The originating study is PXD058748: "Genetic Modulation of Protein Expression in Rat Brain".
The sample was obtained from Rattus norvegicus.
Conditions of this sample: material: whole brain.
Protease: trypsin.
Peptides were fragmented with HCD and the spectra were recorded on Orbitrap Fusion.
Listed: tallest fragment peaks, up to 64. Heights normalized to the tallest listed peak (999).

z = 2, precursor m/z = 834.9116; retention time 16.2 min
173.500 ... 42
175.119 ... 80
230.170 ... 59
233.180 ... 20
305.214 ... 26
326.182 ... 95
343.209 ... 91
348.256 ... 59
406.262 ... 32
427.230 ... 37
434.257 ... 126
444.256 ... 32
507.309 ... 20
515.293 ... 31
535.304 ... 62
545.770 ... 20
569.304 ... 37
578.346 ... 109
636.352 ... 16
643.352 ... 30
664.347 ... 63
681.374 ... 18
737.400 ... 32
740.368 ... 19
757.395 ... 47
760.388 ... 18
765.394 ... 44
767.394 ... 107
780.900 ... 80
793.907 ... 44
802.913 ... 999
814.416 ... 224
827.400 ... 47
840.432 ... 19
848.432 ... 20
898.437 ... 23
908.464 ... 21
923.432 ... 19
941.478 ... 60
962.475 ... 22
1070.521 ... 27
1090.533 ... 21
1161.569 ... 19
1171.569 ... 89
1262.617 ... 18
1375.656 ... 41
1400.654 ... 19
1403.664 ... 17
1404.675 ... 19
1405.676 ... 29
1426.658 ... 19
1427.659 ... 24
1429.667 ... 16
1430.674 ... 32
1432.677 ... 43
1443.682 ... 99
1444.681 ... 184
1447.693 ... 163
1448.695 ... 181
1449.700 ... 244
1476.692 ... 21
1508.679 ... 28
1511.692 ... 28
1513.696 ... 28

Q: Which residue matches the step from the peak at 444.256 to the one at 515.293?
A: Difference 71.037, in line with alanine (A) (residue mass 71.037).

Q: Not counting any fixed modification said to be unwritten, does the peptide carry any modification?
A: Yes, report a TMTpro tag on the N-terminus and oxidation on M5.

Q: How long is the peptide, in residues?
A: 12 amino acid residues.

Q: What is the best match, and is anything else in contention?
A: [+304.2071]-ETETM[+15.9949]NQATPAR
Assignment confidence: 99%

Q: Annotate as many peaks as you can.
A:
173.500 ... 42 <unassigned>
175.119 ... 80 <y1+>
230.170 ... 59 <unassigned>
233.180 ... 20 <unassigned>
305.214 ... 26 <intact tag>
326.182 ... 95 <y3-NH3+>
343.209 ... 91 <y3+>
348.256 ... 59 <unassigned>
406.262 ... 32 <a1+>
427.230 ... 37 <y4-NH3+>
434.257 ... 126 <b1+>
444.256 ... 32 <y4+>
507.309 ... 20 <a2+>
515.293 ... 31 <y5+>
535.304 ... 62 <b2+>
545.770 ... 20 <unassigned>
569.304 ... 37 <unassigned>
578.346 ... 109 <unassigned>
636.352 ... 16 <a3+>
643.352 ... 30 <y6+>
664.347 ... 63 <b3+>
681.374 ... 18 <unassigned>
737.400 ... 32 <a4+>
740.368 ... 19 <y7-NH3+>
757.395 ... 47 <y7+>
760.388 ... 18 <unassigned>
765.394 ... 44 <b4+>
767.394 ... 107 <unassigned>
780.900 ... 80 <unassigned>
793.907 ... 44 <unassigned>
802.913 ... 999 <prec-CH4SO++>
814.416 ... 224 <unassigned>
827.400 ... 47 <unassigned>
840.432 ... 19 <y8-CH4SO+>
848.432 ... 20 <b5-CH4SO+>
898.437 ... 23 <unassigned>
908.464 ... 21 <unassigned>
923.432 ... 19 <unassigned>
941.478 ... 60 <y9-CH4SO+>
962.475 ... 22 <b6-CH4SO+>
1070.521 ... 27 <y10-CH4SO+>
1090.533 ... 21 <b7-CH4SO+>
1161.569 ... 19 <b8-CH4SO+>
1171.569 ... 89 <y11-CH4SO+>
1262.617 ... 18 <b9-CH4SO+>
1375.656 ... 41 <unassigned>
1400.654 ... 19 <unassigned>
1403.664 ... 17 <unassigned>
1404.675 ... 19 <unassigned>
1405.676 ... 29 <unassigned>
1426.658 ... 19 <unassigned>
1427.659 ... 24 <unassigned>
1429.667 ... 16 <unassigned>
1430.674 ... 32 <unassigned>
1432.677 ... 43 <unassigned>
1443.682 ... 99 <unassigned>
1444.681 ... 184 <unassigned>
1447.693 ... 163 <unassigned>
1448.695 ... 181 <unassigned>
1449.700 ... 244 <unassigned>
1476.692 ... 21 <b11-H2O+>
1508.679 ... 28 <unassigned>
1511.692 ... 28 <unassigned>
1513.696 ... 28 <unassigned>